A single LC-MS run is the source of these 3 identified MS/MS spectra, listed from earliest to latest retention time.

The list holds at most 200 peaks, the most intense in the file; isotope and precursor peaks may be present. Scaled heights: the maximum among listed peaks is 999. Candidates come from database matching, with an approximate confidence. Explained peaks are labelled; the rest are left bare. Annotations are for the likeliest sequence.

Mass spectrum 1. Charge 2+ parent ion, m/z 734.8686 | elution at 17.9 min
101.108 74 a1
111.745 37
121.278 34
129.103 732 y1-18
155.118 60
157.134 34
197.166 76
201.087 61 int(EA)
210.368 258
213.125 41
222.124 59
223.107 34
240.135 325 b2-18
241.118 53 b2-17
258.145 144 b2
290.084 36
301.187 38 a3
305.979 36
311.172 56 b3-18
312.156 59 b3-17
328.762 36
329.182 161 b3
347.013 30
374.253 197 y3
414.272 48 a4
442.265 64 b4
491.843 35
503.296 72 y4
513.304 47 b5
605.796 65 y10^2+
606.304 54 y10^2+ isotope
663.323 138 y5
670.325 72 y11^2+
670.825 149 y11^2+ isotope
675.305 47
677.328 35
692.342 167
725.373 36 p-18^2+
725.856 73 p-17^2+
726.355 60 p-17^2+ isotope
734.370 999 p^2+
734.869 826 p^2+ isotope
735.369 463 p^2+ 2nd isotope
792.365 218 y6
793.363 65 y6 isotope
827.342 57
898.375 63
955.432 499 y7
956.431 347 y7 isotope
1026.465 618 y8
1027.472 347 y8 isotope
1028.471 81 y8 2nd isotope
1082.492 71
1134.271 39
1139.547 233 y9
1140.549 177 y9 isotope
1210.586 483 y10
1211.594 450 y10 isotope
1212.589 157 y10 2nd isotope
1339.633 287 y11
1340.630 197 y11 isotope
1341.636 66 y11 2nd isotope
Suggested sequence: KEALAYEC(cam)EARK as its M+1 isotope, very strong, 99%
PTMs: carbamidomethylation on C8 | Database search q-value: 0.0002 | Source protein: Uncharacterized protein (CD630_15810, Q186D6) | Position in protein: 84-95 | Observed mass: 1467.723 Da (M+1 peak)

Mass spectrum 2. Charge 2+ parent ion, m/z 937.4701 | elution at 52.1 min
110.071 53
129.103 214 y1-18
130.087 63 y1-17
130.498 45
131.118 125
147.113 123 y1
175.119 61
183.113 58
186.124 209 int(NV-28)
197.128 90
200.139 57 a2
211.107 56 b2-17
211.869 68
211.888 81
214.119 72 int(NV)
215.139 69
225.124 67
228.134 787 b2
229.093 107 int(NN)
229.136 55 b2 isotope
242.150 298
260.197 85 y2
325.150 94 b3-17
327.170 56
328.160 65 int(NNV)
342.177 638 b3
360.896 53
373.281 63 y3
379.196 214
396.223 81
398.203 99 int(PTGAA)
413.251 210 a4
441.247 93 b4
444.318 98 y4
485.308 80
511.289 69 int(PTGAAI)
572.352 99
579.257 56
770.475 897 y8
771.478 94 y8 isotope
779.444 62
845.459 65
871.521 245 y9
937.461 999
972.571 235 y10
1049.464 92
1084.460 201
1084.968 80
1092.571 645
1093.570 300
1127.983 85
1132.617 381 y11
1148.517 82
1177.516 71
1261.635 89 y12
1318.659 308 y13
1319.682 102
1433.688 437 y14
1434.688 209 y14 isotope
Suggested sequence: LNNVN(deam)GEC(cam)TTPTGAAIIK, strong, 90%
PTMs: deamidation on N5 and carbamidomethylation on C8 | Mass error: +0.3 ppm | Observed mass: 1872.926 Da

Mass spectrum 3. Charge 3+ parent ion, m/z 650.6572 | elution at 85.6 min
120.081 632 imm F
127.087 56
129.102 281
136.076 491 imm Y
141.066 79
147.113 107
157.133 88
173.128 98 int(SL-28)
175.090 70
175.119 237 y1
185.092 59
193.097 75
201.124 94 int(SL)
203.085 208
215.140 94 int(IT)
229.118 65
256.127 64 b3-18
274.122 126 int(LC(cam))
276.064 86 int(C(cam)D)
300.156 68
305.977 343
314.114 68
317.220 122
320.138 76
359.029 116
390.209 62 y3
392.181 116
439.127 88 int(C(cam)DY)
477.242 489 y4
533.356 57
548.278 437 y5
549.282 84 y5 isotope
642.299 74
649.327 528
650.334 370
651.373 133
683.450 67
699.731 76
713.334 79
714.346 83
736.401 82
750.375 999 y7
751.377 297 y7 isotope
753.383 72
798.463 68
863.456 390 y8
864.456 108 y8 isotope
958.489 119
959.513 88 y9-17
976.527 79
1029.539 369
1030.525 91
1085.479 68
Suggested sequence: VSSLC(cam)DYFIITTASSQR as its M+2 isotope, strong, 90%
PTMs: carbamidomethylation on C5 | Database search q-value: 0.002 | Source protein: Ribosomal silencing factor RsfS (rsfS, Q182L0) | Position in protein: 30-46 | Observed mass: 1948.950 Da (M+2 peak)

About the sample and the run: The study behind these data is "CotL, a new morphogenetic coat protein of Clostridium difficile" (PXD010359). Organism(s): Clostridioides difficile 630. Sample details: strain: 630; material: spores; extract: total spore proteins, urea 8 M. Cleavage enzyme: trypsin. Precursors were fragmented using HCD; instrument: Q Exactive HF.